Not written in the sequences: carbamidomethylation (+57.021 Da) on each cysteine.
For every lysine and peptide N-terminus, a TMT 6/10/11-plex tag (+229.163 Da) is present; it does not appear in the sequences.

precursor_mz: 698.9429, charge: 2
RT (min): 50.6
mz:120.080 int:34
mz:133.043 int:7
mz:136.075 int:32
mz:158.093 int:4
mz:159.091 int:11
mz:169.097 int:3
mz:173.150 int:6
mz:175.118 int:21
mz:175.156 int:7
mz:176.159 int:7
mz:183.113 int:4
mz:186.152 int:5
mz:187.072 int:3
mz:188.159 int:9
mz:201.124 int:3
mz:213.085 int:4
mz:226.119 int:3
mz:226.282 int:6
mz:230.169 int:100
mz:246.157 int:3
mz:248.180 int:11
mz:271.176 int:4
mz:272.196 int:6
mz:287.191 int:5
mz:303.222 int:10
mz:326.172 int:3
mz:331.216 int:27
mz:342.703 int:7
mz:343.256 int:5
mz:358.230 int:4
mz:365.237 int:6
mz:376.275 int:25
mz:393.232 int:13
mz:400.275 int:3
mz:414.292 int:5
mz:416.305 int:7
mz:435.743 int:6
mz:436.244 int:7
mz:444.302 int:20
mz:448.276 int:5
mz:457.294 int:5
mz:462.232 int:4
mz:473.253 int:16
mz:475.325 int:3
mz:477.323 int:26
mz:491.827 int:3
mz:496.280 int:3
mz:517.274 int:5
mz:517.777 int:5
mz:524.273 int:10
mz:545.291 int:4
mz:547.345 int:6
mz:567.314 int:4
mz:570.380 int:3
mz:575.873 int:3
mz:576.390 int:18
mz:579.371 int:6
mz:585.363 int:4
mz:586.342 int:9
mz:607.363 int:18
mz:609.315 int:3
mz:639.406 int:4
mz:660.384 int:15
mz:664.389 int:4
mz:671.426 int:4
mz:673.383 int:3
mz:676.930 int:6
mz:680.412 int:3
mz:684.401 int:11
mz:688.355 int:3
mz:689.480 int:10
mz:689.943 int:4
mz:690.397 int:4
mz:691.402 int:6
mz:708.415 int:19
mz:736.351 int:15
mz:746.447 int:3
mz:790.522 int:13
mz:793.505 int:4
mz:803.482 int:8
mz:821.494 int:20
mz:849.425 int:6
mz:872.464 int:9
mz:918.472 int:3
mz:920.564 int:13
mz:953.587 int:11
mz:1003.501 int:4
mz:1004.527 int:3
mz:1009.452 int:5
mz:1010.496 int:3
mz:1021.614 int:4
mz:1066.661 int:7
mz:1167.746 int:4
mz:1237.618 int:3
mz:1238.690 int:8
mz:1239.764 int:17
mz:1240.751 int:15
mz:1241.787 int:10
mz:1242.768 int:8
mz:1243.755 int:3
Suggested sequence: TLYTLVTK
How sure: 0.99
Calculated monoisotopic mass: 1395.8743 Da | Error: -2.2 ppm | Protein match: Nucleolar pre-ribosomal-associated protein 1 (URB1, O60287) | Position in protein: 178-185 | Precursor neutral mass: 1395.871 Da | Order not fixed by the main ion series: none
Assigned peaks: {"immonium Y": 136.075, "tag ion": 230.169, "a1": 303.222, "b1": 331.216, "y1": 376.275, "a2": 416.305, "b2": 444.302, "y2": 477.323, "y3": 576.390, "a3": 579.371, "b3": 607.363, "a4": 680.412, "y4": 689.480, "precursor-H2O(2+)": 689.943, "b4-H2O": 690.397, "b4": 708.415, "y5": 790.522, "a5": 793.505, "b5-H2O": 803.482, "b5": 821.494, "b6": 920.564, "y6": 953.587, "b7": 1021.614, "y7": 1066.661}

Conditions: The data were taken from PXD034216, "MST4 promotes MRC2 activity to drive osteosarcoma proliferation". The material is from Homo sapiens. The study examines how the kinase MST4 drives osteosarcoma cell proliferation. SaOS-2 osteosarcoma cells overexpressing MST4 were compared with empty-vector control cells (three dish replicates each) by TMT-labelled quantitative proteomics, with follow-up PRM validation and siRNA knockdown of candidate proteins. Sample details: strain: SaOS-2; material: osteosarcoma cells; tmt mix: MST4 overexpression and empty vector control, three replicates each. Digestion of the proteins employed trypsin. Instrument: Orbitrap Fusion; fragmentation: HCD.